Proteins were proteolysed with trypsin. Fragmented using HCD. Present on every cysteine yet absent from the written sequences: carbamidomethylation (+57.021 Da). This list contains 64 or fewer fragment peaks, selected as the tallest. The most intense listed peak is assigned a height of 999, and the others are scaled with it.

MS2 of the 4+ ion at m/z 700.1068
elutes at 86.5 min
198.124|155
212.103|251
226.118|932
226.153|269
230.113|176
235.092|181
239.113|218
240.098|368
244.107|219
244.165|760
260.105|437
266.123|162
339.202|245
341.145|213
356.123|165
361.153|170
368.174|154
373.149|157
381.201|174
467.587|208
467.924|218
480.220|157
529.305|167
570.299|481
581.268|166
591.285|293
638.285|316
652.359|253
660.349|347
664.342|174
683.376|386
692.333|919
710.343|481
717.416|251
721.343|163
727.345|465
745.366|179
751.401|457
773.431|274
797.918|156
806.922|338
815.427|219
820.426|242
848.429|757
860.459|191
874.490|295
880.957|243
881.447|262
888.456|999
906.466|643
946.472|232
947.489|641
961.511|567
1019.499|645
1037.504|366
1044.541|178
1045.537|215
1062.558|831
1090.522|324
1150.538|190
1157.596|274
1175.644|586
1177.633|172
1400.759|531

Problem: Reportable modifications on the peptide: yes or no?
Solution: Modifications to report: none.

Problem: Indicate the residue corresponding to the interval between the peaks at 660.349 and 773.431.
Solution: They sit 113.082 apart, and that matches leucine or isoleucine (L/I) (residue mass 113.084).

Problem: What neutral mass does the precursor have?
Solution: 2796.398 Da, which is the difference m/z − 1.00728 multiplied by 4.

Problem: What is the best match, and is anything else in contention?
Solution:
  EQTLHTPVMMQTPQLTSTIMREPK (confidence 99%)

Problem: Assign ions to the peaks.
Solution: {"244.165": "y2", "529.305": "y4", "660.349": "y5", "773.431": "y6", "874.490": "y7", "961.511": "y8", "1062.558": "y9", "1175.644": "y10", "652.359": "y11^2", "1400.759": "y12", "467.587": "y12^3", "751.401": "y13^2", "815.427": "y14^2", "880.957": "y15^2", "946.472": "y16^2", "664.342": "y17^3", "1044.541": "y18^2", "710.343": "b6", "906.466": "b8", "1037.504": "b9", "226.153": "y2-H2O", "1045.537": "y9-NH3", "806.922": "y14-NH3^2", "240.098": "b2-H2O", "341.145": "b3-H2O", "591.285": "b5-H2O", "692.333": "b6-H2O", "888.456": "b8-H2O", "1019.499": "b9-H2O", "1150.538": "b10-H2O", "230.113": "a2", "198.124": "PQ-CO internal", "226.118": "PQ internal", "239.113": "HT internal", "260.105": "MQ internal", "339.202": "PQL internal", "361.153": "MQT internal", "467.924": "y12^3 isotope"}

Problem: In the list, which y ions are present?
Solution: y2, y4, y5, y6, y7, y8, y9, y10, y11, y12, y13, y14, y15, y16, y17 and y18.

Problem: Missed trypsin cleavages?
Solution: 1 skipped, after R21.